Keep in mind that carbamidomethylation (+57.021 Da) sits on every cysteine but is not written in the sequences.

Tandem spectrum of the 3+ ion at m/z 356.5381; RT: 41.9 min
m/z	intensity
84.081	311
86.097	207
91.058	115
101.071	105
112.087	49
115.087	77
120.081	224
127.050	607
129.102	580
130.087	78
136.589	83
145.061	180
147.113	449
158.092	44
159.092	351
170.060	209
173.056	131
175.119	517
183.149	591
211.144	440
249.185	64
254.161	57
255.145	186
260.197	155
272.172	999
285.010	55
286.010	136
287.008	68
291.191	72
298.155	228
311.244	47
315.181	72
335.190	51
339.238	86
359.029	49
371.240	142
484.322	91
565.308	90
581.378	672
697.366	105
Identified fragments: 86.097 = imm(L/I); 112.087 = imm(R-NH3); 136.589 = y2^2; 158.092 = y1-NH3; 175.119 = y1; 254.161 = y2-H2O; 255.145 = y2-NH3; 272.172 = y2; 291.191 = y5^2; 484.322 = y4; 581.378 = y5
Best match: SHYVPVLPR 0.95
PTMs: none | Molecular formula: C50H78N14O12 | Theoretical neutral mass: 1066.5924 Da | Error: +0.1 ppm | Backbone bonds with an ion: 4 of 8 | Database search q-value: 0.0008 | Neutral mass: 1066.592 Da

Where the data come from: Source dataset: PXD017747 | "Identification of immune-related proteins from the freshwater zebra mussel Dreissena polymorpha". Biological source: Dreissena polymorpha. Protease: trypsin. Tandem mass spectra were obtained on Q Exactive HF.